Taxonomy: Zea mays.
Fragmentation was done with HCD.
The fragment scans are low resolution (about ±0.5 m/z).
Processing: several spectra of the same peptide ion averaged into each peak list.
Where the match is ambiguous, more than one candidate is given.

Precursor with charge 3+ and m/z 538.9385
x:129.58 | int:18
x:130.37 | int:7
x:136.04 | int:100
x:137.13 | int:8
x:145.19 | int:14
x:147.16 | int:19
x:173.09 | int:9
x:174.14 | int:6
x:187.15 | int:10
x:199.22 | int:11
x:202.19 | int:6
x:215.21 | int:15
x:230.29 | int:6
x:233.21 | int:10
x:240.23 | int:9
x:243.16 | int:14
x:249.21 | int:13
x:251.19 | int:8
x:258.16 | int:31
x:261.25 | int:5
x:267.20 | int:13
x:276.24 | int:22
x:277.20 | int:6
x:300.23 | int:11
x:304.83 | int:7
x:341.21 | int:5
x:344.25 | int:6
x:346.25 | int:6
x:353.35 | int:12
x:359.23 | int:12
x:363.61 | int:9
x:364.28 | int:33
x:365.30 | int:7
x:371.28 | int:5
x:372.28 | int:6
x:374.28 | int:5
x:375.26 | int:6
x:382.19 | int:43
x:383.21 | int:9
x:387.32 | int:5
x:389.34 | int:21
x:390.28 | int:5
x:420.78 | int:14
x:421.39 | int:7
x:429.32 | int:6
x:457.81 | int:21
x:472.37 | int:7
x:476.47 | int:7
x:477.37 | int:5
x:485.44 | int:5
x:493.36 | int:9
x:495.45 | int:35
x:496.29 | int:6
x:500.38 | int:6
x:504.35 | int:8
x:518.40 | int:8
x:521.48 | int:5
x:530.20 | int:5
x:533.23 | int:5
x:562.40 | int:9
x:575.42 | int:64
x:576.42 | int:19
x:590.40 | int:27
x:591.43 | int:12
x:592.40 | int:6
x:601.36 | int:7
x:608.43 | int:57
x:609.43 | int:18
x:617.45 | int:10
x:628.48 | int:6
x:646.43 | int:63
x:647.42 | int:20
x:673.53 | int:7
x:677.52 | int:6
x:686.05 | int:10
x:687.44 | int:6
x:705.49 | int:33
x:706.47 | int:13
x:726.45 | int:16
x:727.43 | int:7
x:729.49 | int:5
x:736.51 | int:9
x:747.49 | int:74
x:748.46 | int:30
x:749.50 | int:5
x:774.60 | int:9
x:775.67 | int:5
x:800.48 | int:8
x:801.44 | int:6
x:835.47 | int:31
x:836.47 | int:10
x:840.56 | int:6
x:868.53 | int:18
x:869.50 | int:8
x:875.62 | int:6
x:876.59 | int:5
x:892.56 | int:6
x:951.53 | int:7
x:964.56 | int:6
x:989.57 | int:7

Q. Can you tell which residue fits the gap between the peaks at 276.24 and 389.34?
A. The peaks are 113.10 apart, matching leucine or isoleucine (L/I) with residue mass 113.08.

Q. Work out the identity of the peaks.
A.
m/z 136.04: immonium Y
m/z 147.16: y1
m/z 199.22: a2
m/z 276.24: y2
m/z 353.35: b6(2+)
m/z 364.28: b3
m/z 371.28: y3-H2O
m/z 372.28: y3-NH3
m/z 374.28: y7(2+)
m/z 389.34: y3
m/z 390.28: y3 M+1
m/z 485.44: b8(2+)
m/z 493.36: b4
m/z 495.45: y9-H2O(2+) or y13-H2O(3+)
m/z 500.38: y4-H2O
m/z 504.35: y9(2+)
m/z 518.40: y4
m/z 575.42: y5
m/z 576.42: y5 M+1
m/z 590.40: b5-H2O
m/z 591.43: b5-H2O M+1
m/z 608.43: b5
m/z 609.43: b5 M+1
m/z 617.45: y11-H2O(2+)
m/z 646.43: y6
m/z 647.42: y6 M+1
m/z 686.05: y12-H2O(2+)
m/z 687.44: b6-H2O
m/z 705.49: b6
m/z 706.47: b6 M+1
m/z 729.49: y7-H2O
m/z 747.49: y7
m/z 748.46: y7 M+1
m/z 868.53: b7
m/z 869.50: b7 M+1
m/z 892.56: y8-H2O
m/z 951.53: b8-H2O

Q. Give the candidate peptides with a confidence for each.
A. LLHEDPYTAGEIEK
Confidence: 99%

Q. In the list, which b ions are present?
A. b3, b4, b5, b6, b7 and b8.

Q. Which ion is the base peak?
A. The peak at m/z 136.04 is immonium Y: the immonium ion of tyrosine.

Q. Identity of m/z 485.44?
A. Peak m/z 485.44 -> b8(2+): the first 8 residues (LLHEDPYT), charge 2+.